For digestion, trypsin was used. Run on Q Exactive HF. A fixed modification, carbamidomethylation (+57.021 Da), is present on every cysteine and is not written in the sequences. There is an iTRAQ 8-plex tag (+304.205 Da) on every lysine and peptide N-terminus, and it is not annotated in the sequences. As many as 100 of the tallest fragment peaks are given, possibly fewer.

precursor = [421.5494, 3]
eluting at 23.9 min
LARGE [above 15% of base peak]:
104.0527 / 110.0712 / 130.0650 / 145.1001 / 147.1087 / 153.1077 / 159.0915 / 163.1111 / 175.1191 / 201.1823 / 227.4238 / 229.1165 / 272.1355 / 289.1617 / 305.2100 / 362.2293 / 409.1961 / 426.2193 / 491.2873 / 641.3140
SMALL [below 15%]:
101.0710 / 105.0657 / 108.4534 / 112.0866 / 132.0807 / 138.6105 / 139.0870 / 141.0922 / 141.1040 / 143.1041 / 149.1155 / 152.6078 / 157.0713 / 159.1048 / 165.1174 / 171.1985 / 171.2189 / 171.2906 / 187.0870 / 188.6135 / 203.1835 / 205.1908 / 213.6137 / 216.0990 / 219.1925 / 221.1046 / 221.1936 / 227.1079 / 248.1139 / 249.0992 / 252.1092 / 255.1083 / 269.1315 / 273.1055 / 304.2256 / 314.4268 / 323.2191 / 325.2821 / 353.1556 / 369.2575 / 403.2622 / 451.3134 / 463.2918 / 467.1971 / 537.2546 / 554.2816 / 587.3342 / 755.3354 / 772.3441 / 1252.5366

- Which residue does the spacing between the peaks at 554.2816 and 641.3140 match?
  Spacing 87.0324 -> serine (S), residue mass 87.0320.

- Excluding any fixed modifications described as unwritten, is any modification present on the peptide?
  The answer is no.

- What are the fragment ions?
  175.1191 is y(1), 289.1617 is y(2), 426.2193 is y(3), 213.6137 is y(3)++, 554.2816 is y(4), 641.3140 is y(5), 772.3441 is y(6), 491.2873 is b(1), 272.1355 is y(2)-NH3, 409.1961 is y(3)-NH3, 537.2546 is y(4)-NH3, 269.1315 is y(4)-NH3++, 755.3354 is y(6)-NH3, 463.2918 is a(1), 216.0990 is int. SQ, 252.1092 is int. HN, 353.1556 is int. SQH, 467.1971 is int. SQHN, 101.0710 is imm(Q), 104.0527 is imm(M), 110.0712 is imm(H), 112.0866 is imm(R-NH3), 159.0915 is imm(W), 305.2100 is cleaved tag

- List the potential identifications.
  WMSQHNR - 99%

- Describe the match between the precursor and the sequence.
  The m/z should be 421.5504 in theory, so the error is -2.3 ppm.

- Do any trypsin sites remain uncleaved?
  Zero missed sites.